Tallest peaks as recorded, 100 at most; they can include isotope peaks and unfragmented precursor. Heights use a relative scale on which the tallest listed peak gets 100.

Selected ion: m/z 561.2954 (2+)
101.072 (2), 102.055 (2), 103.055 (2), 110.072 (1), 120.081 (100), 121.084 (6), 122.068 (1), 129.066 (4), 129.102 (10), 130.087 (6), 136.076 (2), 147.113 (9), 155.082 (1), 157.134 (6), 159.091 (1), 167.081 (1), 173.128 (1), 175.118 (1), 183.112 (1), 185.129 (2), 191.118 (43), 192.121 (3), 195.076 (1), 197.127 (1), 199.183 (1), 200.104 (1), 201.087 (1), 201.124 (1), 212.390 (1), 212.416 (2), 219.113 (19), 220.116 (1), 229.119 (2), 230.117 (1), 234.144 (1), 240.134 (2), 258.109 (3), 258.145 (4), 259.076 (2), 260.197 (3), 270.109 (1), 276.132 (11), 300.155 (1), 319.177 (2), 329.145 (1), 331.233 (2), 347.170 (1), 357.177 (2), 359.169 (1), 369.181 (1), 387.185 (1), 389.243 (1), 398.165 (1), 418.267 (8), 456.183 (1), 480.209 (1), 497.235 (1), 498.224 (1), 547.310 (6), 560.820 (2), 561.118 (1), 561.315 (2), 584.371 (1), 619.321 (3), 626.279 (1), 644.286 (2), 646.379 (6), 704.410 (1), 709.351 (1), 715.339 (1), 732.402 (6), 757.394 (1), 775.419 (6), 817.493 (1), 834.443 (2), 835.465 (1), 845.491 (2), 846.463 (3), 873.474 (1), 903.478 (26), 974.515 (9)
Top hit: FAGAEVESALK (0.99)
Modifications: none
Error: -0.2 ppm
Bond coverage: 10 of 10
Protein match: DNA repair protein RecN (recN, P17894)
Position in protein: 150-160
Protein's organism: Bacillus subtilis
Measured neutral mass: 1120.576 Da
Residues the ladder does not order: none
Fragment annotation: int(AG-CO) (101.072), imm E (102.055), imm F (120.081), imm F+i (121.084), int(AG) (129.066), y1-H2O (129.102), y1-NH3 (130.087), y1 (147.113), int(AL-CO) (157.134), int(AL) (185.129), a2 (191.118), a2+i (192.121), int(AGA) (200.104), int(AE) (201.087), int(EV-CO) (201.124), b2 (219.113), b2+i (220.116), int(EV) (229.119), int(GAE) (258.109), y2 (260.197), b3 (276.132), int(AEV) (300.155), a4 (319.177), int(AGAE) (329.145), y3 (331.233), b4 (347.170), int(GAEV) (357.177), int(VESA) (387.185), y4 (418.267), y5 (547.310), y6 (646.379), y7 (775.419), y8 (846.463), y9 (903.478), y10 (974.515)

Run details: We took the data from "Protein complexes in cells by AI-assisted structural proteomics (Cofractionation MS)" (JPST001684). Taxonomy: Bacillus subtilis subsp. subtilis str. 168. Sample details: strain: 168. The sample was digested using trypsin. The mass spectrometer used for acquisition was Q Exactive.